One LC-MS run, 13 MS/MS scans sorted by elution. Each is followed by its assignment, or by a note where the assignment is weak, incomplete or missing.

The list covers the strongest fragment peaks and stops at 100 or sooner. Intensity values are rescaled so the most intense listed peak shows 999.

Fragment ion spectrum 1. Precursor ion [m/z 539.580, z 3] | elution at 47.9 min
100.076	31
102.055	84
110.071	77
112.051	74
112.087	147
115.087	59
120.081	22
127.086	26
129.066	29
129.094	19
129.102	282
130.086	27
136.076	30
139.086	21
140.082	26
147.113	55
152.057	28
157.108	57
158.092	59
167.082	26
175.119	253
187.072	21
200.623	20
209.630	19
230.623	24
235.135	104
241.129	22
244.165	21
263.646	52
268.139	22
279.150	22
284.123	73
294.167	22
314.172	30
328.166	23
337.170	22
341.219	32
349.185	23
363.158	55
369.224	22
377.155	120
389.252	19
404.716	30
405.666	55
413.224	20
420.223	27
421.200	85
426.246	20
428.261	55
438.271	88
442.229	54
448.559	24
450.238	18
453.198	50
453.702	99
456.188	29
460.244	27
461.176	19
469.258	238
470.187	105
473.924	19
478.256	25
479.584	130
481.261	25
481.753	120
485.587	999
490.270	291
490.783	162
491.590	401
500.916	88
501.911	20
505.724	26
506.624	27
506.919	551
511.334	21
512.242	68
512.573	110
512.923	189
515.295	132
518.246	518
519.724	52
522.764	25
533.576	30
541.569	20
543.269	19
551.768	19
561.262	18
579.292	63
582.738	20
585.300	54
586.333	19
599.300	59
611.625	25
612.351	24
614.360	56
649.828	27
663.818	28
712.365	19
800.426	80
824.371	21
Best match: RSRS[+79.9663]GEGEVSGLM[+15.9949]R, good; else RS[+79.9663]RSGEGEVSGLM[+15.9949]R, speculative
Modifications: phosphorylation on S4 and oxidation on M13
Theoretical neutral mass: 1615.7138 Da
Precursor neutral mass: 1615.718 Da
Order not fixed by the main ion series: R1-R3, G5-E6, S10-M13
Fragment annotation under the best match: 102.055 imm. E, 112.087 imm. R-NH3, 157.108 y1-H2O, 158.092 y1-NH3, 175.119 y1, 200.623 b3++, 235.135 b4-H3PO4++, 263.646 b5-H3PO4++, 284.123 b4++, 328.166 b6-H3PO4++, 377.155 b6++, 405.666 b7++, 421.200 b8-H3PO4++, 428.261 y4-CH4SO, 469.258 b4-H3PO4, 470.187 b8++, 506.919 prec-H3PO4+++, 515.295 y5-CH4SO, 518.246 prec-CH4SO+++, 519.724 b9++, 533.576 prec-H2O+++, 579.292 y5, 582.738 b11-H2O++, 599.300 b12-H3PO4++, 614.360 y6-CH4SO, 800.426 y8-CH4SO

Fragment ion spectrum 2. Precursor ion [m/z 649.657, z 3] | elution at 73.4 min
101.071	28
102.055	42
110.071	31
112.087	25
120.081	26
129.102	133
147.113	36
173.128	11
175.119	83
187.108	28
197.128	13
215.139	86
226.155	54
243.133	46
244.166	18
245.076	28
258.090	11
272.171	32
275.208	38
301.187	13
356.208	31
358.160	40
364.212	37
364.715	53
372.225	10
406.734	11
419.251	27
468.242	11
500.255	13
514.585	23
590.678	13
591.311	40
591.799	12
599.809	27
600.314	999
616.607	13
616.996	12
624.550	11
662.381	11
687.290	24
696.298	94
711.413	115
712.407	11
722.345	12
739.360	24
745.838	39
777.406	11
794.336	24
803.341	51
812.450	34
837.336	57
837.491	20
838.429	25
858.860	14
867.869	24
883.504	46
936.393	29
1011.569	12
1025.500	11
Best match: KPS[+79.9663]VSEEVQATPNKAGPK, fair; else KPSVS[+79.9663]EEVQATPNKAGPK, speculative
Precursor neutral mass: 1945.949 Da
Fragment annotation under the best match: 101.071 imm. Q, 102.055 imm. E, 129.102 y1-H2O, 147.113 y1, 226.155 b2, 244.166 y2, 301.187 y3, 356.208 y7++, 372.225 y4, 406.734 y8++, 616.996 prec-H3PO4+++, 711.413 y7, 739.360 b7-H3PO4, 812.450 y8, 837.336 b7, 838.429 b8-H3PO4, 883.504 y9, 936.393 b8, 1011.569 y10

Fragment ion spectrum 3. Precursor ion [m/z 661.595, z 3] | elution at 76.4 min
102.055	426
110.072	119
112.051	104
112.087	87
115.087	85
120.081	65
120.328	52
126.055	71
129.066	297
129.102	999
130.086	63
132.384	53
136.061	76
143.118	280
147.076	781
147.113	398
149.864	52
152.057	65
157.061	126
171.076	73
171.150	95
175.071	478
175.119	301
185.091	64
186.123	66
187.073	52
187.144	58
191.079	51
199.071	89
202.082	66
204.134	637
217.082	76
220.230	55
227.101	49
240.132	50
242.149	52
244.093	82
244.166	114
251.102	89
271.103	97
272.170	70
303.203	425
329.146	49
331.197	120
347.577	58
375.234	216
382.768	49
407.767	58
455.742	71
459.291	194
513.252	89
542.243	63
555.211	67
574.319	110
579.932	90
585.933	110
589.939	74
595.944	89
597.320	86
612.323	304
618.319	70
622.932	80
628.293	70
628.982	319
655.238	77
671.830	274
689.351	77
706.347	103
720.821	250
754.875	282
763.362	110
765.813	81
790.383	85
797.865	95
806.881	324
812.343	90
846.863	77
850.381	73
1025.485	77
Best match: SSSNS[+79.9663]PRTS[+79.9663]ETDDGVVGK, tentative; else SSSNS[+79.9663]PRT[+79.9663]SETDDGVVGK, speculative; else SSSNS[+79.9663]PRTSET[+79.9663]DDGVVGK, speculative
Precursor neutral mass: 1981.763 Da
Fragment annotation under the best match: 102.055 imm. E, 112.087 imm. R-NH3, 129.102 y1-H2O, 130.086 y1-NH3, 147.076 a2, 147.113 y1, 157.061 b2-H2O, 175.071 b2, 186.123 y2-H2O, 204.134 y2, 244.093 b3-H2O, 303.203 y3, 459.291 y5, 574.319 y6, 671.830 y13-H3PO4++, 689.351 y7, 720.821 y13++

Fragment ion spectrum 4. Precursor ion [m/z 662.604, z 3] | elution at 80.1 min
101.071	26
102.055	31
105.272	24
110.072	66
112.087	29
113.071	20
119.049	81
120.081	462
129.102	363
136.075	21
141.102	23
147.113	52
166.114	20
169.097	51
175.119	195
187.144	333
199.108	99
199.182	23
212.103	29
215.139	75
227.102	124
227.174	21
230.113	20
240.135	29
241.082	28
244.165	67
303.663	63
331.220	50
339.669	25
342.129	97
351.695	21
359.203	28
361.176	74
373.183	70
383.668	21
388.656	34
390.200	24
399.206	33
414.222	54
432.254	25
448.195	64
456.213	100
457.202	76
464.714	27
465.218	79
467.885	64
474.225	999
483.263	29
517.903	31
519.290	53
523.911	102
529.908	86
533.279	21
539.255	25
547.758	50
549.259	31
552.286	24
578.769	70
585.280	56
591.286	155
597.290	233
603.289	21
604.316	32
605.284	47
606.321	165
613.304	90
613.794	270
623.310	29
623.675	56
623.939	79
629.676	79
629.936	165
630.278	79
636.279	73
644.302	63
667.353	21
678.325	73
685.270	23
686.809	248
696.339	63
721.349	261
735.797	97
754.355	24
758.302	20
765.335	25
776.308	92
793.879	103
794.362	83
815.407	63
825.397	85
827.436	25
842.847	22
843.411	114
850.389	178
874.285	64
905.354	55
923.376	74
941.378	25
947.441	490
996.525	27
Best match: AS[+79.9663]SRVS[+79.9663]GSFPEDSSKER, fair; else AS[+79.9663]S[+79.9663]RVSGSFPEDSSKER, speculative; else ASS[+79.9663]RVS[+79.9663]GSFPEDSSKER, speculative; else AS[+79.9663]SRVSGS[+79.9663]FPEDSSKER, speculative
Precursor neutral mass: 1984.790 Da
Fragment annotation under the best match: 102.055 imm. E, 112.087 imm. R-NH3, 120.081 imm. F, 175.119 y1, 199.108 int PE-CO, 227.102 int PE, 303.663 y5++, 342.129 int PED, 361.176 y6++, 432.254 y3, 465.218 y8-H2O++, 474.225 y8++, 483.263 b5-H3PO4, 519.290 y4, 547.758 y9++, 606.321 y5, 685.270 b13-H3PO4++, 721.349 y6, 825.397 y15-H3PO4++, 850.389 y7, 874.285 b8-H2O, 941.378 b9-H3PO4, 947.441 y8

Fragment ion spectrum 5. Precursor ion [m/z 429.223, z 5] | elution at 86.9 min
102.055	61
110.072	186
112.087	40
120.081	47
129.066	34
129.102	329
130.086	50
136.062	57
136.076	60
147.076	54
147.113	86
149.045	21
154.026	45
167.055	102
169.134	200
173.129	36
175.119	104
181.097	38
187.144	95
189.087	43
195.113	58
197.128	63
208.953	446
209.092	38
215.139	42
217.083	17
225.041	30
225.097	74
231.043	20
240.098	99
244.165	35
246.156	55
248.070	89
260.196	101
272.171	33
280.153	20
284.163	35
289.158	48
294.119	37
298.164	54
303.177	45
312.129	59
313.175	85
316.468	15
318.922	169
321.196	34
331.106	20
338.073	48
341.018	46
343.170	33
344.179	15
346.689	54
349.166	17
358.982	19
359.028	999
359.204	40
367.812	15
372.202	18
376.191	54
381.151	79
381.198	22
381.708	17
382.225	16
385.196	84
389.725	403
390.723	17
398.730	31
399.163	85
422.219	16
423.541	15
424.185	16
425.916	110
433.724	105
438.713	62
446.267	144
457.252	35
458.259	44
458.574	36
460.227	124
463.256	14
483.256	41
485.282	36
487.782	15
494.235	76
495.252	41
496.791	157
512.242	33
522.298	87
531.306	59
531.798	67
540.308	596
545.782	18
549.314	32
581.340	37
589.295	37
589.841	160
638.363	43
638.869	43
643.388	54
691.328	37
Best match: SSHSIKEPVSTLHRLS[+79.9663]QR, firm
Modifications: phosphorylation on S16
Theoretical neutral mass: 2141.0743 Da
Precursor neutral mass: 2141.079 Da
Order not fixed by the main ion series: S1-H3, K6-E7, H13-S16
Fragment annotation: 102.055 imm. E, 110.072 imm. H, 112.087 imm. R-NH3, 147.076 a2, 175.119 y1, 284.163 int PVS, 294.119 b3-H2O, 303.177 y2, 312.129 b3, 321.196 y5-H3PO4++, 372.202 y3-H3PO4, 376.191 b7-H2O++, 381.151 b4-H2O, 385.196 b7++, 389.725 y6-H3PO4++, 399.163 b4, 433.724 b8++, 438.713 y6++, 446.267 y7-H3PO4++, 458.259 int SIKE, 458.574 y11+++, 483.256 b9++, 485.282 y4-H3PO4, 494.235 b5-H2O, 495.252 y7++, 496.791 y8-H3PO4++, 512.242 b5, 540.308 y9-H3PO4++, 545.782 y8++, 589.295 y9++, 589.841 y10-H3PO4++, 638.363 y11-H3PO4++, 638.869 y11-H3PO4++ 13C

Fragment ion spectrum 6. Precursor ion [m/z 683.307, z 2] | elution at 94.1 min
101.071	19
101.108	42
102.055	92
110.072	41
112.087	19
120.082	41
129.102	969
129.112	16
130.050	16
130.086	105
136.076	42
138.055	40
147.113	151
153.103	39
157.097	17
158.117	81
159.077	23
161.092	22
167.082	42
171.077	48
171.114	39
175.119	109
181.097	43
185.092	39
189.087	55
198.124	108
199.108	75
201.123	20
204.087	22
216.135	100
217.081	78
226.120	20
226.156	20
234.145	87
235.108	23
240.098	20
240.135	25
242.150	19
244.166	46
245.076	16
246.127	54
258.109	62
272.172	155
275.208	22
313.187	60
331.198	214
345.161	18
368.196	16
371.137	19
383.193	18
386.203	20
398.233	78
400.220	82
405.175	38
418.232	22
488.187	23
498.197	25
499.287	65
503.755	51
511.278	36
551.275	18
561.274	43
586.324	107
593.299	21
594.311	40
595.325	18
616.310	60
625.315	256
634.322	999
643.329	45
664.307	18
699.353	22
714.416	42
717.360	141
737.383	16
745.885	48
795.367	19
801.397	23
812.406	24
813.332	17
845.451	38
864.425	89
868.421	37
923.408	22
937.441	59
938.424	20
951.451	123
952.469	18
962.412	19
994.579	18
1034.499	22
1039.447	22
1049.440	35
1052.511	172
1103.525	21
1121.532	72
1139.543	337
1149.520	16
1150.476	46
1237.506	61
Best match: KSTSFMSVS[+79.9663]PSK, good
Modifications: phosphorylation on S9
Theoretical neutral mass: 1364.6047 Da
Precursor neutral mass: 1364.599 Da
Order not fixed by the main ion series: F5-V8
Fragment annotation: 101.108 a1, 120.082 imm. F, 129.102 y1-H2O, 130.086 y1-NH3, 147.113 y1, 157.097 int PS-CO, 161.092 int ST-CO, 167.082 int PS-H2O, 171.077 int ST-H2O, 185.092 int PS, 189.087 int ST, 198.124 b2-H2O, 199.108 b2-NH3, 216.135 b2, 234.145 y2, 235.108 int SF, 313.187 y3-H2O, 331.198 y3, 386.203 b4-H2O, 400.220 y4-H3PO4, 498.197 y4, 499.287 y5-H3PO4, 561.274 b11-H3PO4++, 586.324 y6-H3PO4, 634.322 prec-H3PO4++, 664.307 b6-H2O, 717.360 y7-H3PO4, 864.425 y8-H3PO4, 868.421 b8, 937.441 b9-H3PO4, 951.451 y9-H3PO4, 962.412 y8, 1034.499 b10-H3PO4, 1049.440 y9, 1052.511 y10-H3PO4, 1121.532 b11-H3PO4, 1139.543 y11-H3PO4, 1150.476 y10, 1237.506 y11

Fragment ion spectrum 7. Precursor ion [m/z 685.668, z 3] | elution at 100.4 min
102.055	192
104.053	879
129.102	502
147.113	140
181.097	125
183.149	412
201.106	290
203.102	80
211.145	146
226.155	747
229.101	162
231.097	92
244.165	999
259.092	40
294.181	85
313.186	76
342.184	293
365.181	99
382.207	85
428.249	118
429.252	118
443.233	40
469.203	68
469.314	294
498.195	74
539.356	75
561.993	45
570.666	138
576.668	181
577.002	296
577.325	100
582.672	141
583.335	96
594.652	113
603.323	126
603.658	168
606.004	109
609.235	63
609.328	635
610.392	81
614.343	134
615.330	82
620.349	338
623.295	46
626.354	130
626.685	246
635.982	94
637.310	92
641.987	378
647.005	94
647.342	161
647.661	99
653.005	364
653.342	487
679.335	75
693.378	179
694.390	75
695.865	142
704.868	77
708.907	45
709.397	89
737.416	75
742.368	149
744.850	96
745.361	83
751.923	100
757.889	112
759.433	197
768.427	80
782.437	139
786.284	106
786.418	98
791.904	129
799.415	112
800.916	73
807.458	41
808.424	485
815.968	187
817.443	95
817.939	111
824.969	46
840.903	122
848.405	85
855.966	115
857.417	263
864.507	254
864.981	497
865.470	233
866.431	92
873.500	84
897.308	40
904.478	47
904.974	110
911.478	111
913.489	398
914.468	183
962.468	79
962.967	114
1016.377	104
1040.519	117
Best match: MPLTEPLRGRS[+79.9663]TS[+79.9663]PKPK, tentative; else MPLTEPLRGRST[+79.9663]S[+79.9663]PKPK, speculative; else MPLTEPLRGRS[+79.9663]T[+79.9663]SPKPK, speculative
Precursor neutral mass: 2053.982 Da
Fragment annotation under the best match: 102.055 imm. E, 104.053 imm. M, 129.102 y1-H2O, 147.113 y1, 201.106 a2, 226.155 y2-H2O, 229.101 b2, 244.165 y2, 342.184 b3, 443.233 b4, 469.314 y4, 641.987 y16+++, 653.005 prec-H3PO4+++, 653.342 prec-H3PO4+++ 13C, 693.378 y12-H3PO4++, 742.368 y12++, 744.850 b13-H3PO4++, 757.889 y13-H3PO4++, 808.424 y14-H3PO4++, 848.405 y14-H2O++, 857.417 y14++, 913.489 y16-H3PO4++, 962.468 y16++, 962.967 y16++ 13C

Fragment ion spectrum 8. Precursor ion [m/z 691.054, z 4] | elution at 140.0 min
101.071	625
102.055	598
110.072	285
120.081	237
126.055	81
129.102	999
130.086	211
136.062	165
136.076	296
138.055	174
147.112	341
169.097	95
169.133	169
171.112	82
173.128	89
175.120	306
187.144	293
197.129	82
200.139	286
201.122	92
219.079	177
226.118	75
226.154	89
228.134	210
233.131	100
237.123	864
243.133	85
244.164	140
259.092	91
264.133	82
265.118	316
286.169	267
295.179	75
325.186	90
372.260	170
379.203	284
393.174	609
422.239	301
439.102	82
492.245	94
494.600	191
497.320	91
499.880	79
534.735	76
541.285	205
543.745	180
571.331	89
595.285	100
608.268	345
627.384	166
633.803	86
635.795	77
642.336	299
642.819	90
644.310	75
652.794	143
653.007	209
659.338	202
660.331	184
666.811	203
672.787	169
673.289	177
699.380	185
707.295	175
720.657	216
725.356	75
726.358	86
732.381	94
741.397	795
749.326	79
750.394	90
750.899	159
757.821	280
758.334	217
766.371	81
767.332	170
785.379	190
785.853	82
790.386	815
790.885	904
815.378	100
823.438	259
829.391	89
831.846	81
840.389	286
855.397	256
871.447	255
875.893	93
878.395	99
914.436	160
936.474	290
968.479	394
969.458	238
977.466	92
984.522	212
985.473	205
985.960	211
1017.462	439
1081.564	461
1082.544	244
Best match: SKDHFGLEGDEESTM[+15.9949]LEDSVS[+79.9663]PKK, fair; else SKDHFGLEGDEESTM[+15.9949]LEDS[+79.9663]VSPKK, speculative
Precursor neutral mass: 2760.187 Da
Fragment annotation under the best match: 102.055 imm. E, 110.072 imm. H, 120.081 imm. F, 129.102 y1-H2O, 130.086 y1-NH3, 147.112 y1, 372.260 y3, 534.735 b10-H2O++, 543.745 b10++, 608.268 b11++, 627.384 y6-H3PO4, 660.331 y12-H3PO4++, 672.787 b12++, 673.289 b12++ 13C, 707.295 b13-H2O++, 725.356 y6, 757.821 b14-H2O++, 840.389 y7, 871.447 y8-H3PO4, 914.436 b8, 984.522 y9-H3PO4

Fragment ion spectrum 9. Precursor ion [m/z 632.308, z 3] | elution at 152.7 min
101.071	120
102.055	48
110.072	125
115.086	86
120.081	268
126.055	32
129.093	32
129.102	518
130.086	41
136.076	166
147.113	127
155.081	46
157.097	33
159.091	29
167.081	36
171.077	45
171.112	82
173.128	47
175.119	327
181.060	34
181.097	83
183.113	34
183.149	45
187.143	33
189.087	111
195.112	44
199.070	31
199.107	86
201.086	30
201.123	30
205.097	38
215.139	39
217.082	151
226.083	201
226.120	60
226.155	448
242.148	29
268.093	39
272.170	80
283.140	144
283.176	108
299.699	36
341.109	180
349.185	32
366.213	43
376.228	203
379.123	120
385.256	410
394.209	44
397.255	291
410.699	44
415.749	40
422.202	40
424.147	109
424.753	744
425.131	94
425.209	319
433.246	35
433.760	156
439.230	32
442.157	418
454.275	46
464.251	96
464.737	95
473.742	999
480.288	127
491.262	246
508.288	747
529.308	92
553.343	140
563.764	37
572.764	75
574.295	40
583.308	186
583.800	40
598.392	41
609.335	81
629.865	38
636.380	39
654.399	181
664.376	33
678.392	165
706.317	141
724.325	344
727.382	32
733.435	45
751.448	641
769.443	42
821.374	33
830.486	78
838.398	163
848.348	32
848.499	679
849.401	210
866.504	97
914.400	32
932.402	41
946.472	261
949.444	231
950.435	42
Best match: [-17.0265]-QNDTPKGPQPPTVS[+79.9663]PIR, firm
Modifications: cyclisation to pyroglutamate on the N-terminus and phosphorylation on S14
Theoretical neutral mass: 1893.8986 Da
Precursor neutral mass: 1893.902 Da
Order not fixed by the main ion series: Q1-N2, P5-G7, P10-S14, P15-I16
Fragment annotation: 101.071 imm. Q, 155.081 int GP, 171.112 int TP-CO, 173.128 int TV-CO, 175.119 y1, 181.097 int TP-H2O, 183.113 int TV-H2O, 189.087 int DT-CO, 195.112 int PP, 199.070 int DT-H2O, 199.107 int TP, 201.123 int TV, 217.082 int DT, 226.083 b2, 226.120 int PQ, 226.155 int PK, 283.140 int GPQ, 283.176 int PKG, 341.109 b3, 376.228 y7-H3PO4++, 385.256 y3, 424.147 b4-H2O, 424.753 y8-H3PO4++, 425.131 b4-NH3, 442.157 b4, 454.275 y4-H3PO4, 464.737 y8-H2O++, 473.742 y8++, 508.288 int PKGPQ, 553.343 y5-H3PO4, 563.764 b11-NH3++, 629.865 y12-H3PO4++, 654.399 y6-H3PO4, 678.392 y13-H3PO4++, 706.317 b7-H2O, 724.325 b7, 727.382 y13++, 751.448 y7-H3PO4, 821.374 b8, 848.499 y8-H3PO4, 932.402 b9-NH3, 946.472 y8, 949.444 b9

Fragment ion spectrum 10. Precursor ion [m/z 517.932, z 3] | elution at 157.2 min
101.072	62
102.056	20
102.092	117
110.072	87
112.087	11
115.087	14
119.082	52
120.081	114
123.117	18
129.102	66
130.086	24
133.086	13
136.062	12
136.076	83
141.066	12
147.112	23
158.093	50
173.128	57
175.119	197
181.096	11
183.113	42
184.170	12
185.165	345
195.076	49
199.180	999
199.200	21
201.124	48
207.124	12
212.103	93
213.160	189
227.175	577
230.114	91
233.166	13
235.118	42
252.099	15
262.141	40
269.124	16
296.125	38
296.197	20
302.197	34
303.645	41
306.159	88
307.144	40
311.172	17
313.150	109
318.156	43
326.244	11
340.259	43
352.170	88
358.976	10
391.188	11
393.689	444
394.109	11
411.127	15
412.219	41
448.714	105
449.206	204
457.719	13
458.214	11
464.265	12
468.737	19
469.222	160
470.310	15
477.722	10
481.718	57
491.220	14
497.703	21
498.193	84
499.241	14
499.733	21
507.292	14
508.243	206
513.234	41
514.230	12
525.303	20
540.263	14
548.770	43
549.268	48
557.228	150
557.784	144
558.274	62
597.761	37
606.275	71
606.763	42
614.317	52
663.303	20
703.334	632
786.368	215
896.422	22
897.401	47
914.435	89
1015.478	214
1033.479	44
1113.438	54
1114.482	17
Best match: ILIVTQT[+79.9663]PHYMR, firm
Modifications: phosphorylation on T7
Theoretical neutral mass: 1550.7680 Da
Precursor neutral mass: 1550.774 Da
Order not fixed by the main ion series: T5-T7
Fragment annotation: 101.072 imm. Q, 110.072 imm. H, 112.087 imm. R-NH3, 136.076 imm. Y, 158.093 y1-NH3, 173.128 int VT-CO, 175.119 y1, 183.113 int VT-H2O, 185.165 int IV-CO, 199.180 a2, 201.124 int VT, 212.103 int TQ-H2O, 213.160 int IV, 227.175 b2, 230.114 int TQ, 235.118 y3++, 303.645 y4++, 306.159 y2, 326.244 int LIV, 340.259 b3, 352.170 y5++, 393.689 y6-H3PO4++, 411.127 int TQT[+79.9663], 457.719 y7-H3PO4++, 469.222 y3, 497.703 y7-H2O++, 498.193 y7-NH3++, 508.243 y8-H3PO4++, 557.228 y8++, 597.761 y9-H2O++, 606.275 y4, 606.763 y9++, 614.317 y10-H3PO4++, 663.303 y10++, 703.334 y5, 786.368 y6-H3PO4, 914.435 y7-H3PO4, 1015.478 y8-H3PO4

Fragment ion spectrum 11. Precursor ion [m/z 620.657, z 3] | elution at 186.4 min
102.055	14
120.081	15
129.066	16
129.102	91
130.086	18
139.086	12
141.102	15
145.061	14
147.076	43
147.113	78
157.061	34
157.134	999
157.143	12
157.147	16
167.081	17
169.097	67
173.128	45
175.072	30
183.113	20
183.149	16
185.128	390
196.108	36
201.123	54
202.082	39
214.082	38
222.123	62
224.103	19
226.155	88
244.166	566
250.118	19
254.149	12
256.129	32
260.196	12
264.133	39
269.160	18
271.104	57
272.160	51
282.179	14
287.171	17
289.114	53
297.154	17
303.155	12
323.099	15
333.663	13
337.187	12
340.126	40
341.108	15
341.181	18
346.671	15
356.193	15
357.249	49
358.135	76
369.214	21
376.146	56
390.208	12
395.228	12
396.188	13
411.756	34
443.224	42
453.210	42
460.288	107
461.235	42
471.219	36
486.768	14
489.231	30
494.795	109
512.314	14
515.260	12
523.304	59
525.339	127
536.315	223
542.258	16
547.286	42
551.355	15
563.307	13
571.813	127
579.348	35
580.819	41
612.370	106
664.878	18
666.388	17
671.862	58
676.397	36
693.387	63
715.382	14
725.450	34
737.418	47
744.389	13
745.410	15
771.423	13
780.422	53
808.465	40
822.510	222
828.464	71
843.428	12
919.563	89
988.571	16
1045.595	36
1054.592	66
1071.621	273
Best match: ALSSGGSITS[+79.9663]PPLSPALPK, good; else ALSSGGSIT[+79.9663]SPPLSPALPK, speculative
Modifications: phosphorylation on S10
Theoretical neutral mass: 1858.9441 Da
Precursor neutral mass: 1858.949 Da
Order not fixed by the main ion series: A1-L2, S4-S10, P15-A16
Fragment annotation under the best match: 129.102 y1-H2O, 130.086 y1-NH3, 141.102 int PA-CO, 145.061 int SG, 147.076 int SS-CO, 147.113 y1, 157.061 int SS-H2O, 157.134 a2, 169.097 int PA, 173.128 int LS-CO, 175.072 int SS, 183.113 int LS-H2O, 185.128 b2, 201.123 int LS, 202.082 int SGG, 226.155 y2-H2O, 244.166 y2, 254.149 b3-H2O, 256.129 int SPA, 272.160 b3, 282.179 int PAL, 289.114 int SSGG, 341.181 b4-H2O, 357.249 y3, 369.214 int LSPA, 395.228 int PPLS, 411.756 y8++, 460.288 y9++, 494.795 y10-H3PO4++, 525.339 y5, 542.258 b7-H2O, 579.348 int PLSPAL, 612.370 y6, 725.450 y7, 822.510 y8, 843.428 b10-H3PO4, 919.563 y9, 988.571 y10-H3PO4

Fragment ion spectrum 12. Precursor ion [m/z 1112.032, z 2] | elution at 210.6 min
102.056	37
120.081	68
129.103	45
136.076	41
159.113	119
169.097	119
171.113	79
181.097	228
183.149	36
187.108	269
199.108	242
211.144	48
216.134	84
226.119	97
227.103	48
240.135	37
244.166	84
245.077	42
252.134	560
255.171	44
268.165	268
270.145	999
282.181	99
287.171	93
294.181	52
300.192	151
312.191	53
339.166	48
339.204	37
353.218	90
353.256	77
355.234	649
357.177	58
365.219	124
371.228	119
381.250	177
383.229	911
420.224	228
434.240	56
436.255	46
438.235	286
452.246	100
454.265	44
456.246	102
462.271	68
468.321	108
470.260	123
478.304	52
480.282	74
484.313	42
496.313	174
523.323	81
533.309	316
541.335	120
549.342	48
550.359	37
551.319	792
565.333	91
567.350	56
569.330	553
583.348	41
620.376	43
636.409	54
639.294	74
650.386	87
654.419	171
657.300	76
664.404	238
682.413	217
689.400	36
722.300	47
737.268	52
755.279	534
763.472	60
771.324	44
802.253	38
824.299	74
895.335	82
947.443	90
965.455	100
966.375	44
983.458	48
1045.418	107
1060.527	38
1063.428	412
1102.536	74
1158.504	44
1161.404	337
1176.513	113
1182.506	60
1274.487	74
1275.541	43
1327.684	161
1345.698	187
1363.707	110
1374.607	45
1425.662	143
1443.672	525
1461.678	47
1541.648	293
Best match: SVLPTAIPAVLPAAS[+79.9663]PC[+57.0215]SS[+79.9663]PK, fair; else SVLPTAIPAVLPAAS[+79.9663]PC[+57.0215]S[+79.9663]SPK, speculative
Precursor neutral mass: 2222.049 Da
Fragment annotation under the best match: 129.103 y1-H2O, 159.113 a2, 169.097 b2-H2O, 187.108 b2, 240.135 int PAA, 244.166 y2, 252.134 int PTA-H2O, 268.165 int PAV, 270.145 int PTA, 282.181 b3-H2O, 294.181 int LPT-H2O, 300.192 b3, 312.191 int LPT, 353.218 int AIPA, 381.250 int IPAV, 383.229 int LPTA, 478.304 int PAVLP, 480.282 b5-H2O, 541.335 a6, 549.342 int PAVLPA, 551.319 b6-H2O, 569.330 b6, 654.419 a7, 657.300 y6-H3PO4, 664.404 b7-H2O, 682.413 b7, 737.268 y6-H2O, 755.279 y6, 771.324 y14++, 824.299 y7-H3PO4, 895.335 y8-H3PO4, 966.375 y9-H3PO4, 1063.428 y10-H3PO4, 1161.404 y10, 1176.513 y11-H3PO4, 1274.487 y11, 1443.672 y14-H3PO4, 1541.648 y14

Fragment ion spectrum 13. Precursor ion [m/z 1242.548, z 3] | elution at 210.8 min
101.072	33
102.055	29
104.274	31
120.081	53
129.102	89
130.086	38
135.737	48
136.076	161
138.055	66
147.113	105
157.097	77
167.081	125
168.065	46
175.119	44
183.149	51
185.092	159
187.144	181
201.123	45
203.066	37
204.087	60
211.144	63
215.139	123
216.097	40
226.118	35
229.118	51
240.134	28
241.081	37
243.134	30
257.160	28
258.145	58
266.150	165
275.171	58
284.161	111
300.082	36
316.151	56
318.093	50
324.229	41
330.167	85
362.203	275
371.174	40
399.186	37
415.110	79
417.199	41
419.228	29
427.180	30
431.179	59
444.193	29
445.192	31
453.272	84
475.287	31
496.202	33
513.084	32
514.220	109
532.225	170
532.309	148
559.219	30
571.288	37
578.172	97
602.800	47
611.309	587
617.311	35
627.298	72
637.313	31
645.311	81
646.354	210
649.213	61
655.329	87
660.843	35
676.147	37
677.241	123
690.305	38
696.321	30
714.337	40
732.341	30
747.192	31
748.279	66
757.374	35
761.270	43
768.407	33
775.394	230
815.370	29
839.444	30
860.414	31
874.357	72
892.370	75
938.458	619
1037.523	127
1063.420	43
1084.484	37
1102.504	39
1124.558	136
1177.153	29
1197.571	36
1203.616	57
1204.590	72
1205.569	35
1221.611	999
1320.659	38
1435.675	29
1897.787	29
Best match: TLDSDISC[+57.0215]PLLESDLAYS[+79.9663]DDDVPSVYENGLSQK, fair; else TLDSDISC[+57.0215]PLLES[+79.9663]DLAYSDDDVPSVYENGLSQK, speculative; else TLDSDISC[+57.0215]PLLESDLAY[+79.9663]SDDDVPSVYENGLSQK, speculative
Precursor neutral mass: 3724.622 Da
Fragment annotation under the best match: 101.072 imm. Q, 102.055 imm. E, 129.102 y1-H2O, 130.086 y1-NH3, 136.076 imm. Y, 147.113 y1, 157.097 int PS-CO, 167.081 int PS-H2O, 183.149 int PL-CO, 185.092 int PS, 187.144 a2, 201.123 int IS, 203.066 int DS, 211.144 int PL, 215.139 b2, 216.097 int SQ, 229.118 int LD, 243.134 int LE, 257.160 y2-H2O, 258.145 y2-NH3, 266.150 int VPS-H2O, 275.171 y2, 284.161 int VPS, 300.082 int DSD-H2O, 316.151 int LDS, 318.093 int DSD, 324.229 int PLL, 330.167 b3, 362.203 y3, 371.174 int C[+57.0215]PL, 399.186 b4-H2O, 417.199 b4, 427.180 int DDVP, 431.179 int LDSD, 445.192 int LESD, 453.272 int PLLE, 475.287 y4, 513.084 int S[+79.9663]DDD, 514.220 b5-H2O, 532.225 b5, 532.309 y5, 602.800 y11-NH3++, 611.309 y11++, 617.311 a6, 627.298 b6-H2O, 645.311 b6, 646.354 y6, 655.329 int PLLESD, 660.843 y12++, 690.305 int PSVYEN, 714.337 b7-H2O, 732.341 b7, 775.394 y7, 874.357 b8-H2O, 892.370 b8, 938.458 y8, 1037.523 y9, 1102.504 b10, 1124.558 y10, 1204.590 y11-NH3, 1221.611 y11

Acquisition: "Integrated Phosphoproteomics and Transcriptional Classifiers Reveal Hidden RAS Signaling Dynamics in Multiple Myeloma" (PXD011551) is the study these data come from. This sample is of Homo sapiens origin. Conditions of this sample: health: multiple myeloma; strain: MM.1S; extract: phosphopeptide enrichment (Fe3+-IMAC). Proteolysis was carried out with trypsin. MS instrument: Q Exactive Plus | fragmentation: HCD.